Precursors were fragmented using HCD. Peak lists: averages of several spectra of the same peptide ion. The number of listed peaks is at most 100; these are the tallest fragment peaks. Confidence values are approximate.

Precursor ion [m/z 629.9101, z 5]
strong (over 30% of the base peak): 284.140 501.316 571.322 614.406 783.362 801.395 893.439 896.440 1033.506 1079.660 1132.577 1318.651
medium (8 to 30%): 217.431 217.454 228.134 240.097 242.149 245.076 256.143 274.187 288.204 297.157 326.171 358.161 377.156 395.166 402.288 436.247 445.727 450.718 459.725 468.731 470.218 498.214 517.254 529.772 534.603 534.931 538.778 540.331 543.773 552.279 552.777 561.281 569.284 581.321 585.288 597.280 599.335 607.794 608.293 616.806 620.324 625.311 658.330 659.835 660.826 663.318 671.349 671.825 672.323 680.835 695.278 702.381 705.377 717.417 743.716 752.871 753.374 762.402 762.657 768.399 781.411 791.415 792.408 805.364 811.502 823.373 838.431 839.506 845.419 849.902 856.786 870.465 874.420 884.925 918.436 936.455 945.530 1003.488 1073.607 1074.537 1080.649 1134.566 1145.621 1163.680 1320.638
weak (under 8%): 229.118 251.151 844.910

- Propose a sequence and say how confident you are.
  EQHGENKLPAQQPSPWWVHLWVC(cam)YR
Reliability: high, 99%
Could also be: nothing close

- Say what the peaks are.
  240.097 = b2-H2O, 251.151 = internal-HL, 256.143 = internal-PW-CO, 284.140 = internal-PW, 297.157 = internal-PAQ, 377.156 = b3-H2O, 395.166 = b3, 459.725 = b8-H2O(2+), 468.731 = b8(2+), 470.218 = internal-PWW, 498.214 = y3, 517.254 = b9(2+), 534.603 = y11(3+), 534.931 = y11(3+) M+1, 543.773 = b10-H2O(2+), 552.777 = b10(2+), 569.284 = internal-PWWV, 597.280 = y4, 607.794 = b11-H2O(2+), 608.293 = b11-NH3(2+), 616.806 = b11(2+), 659.835 = y9(2+), 671.825 = b12-H2O(2+), 672.323 = b12-NH3(2+), 680.835 = b12(2+), 695.278 = b6, 752.871 = y10(2+), 753.374 = internal-PSPWWV, 783.362 = y5, 801.395 = y11(2+), 805.364 = b7-H2O, 823.373 = b7, 844.910 = y12(2+), 884.925 = y13-NH3(2+), 893.439 = y13(2+), 896.440 = y6, 918.436 = b8-H2O, 936.455 = b8, 1033.506 = b9, 1132.577 = y8, 1318.651 = y9

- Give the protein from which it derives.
  Magnesium-transporting ATPase, P-type 1 (mgtA, P0ABB8), residues 74 to 98.

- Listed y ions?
  y3, y4, y5, y6, y8, y9, y10, y11, y12 and y13.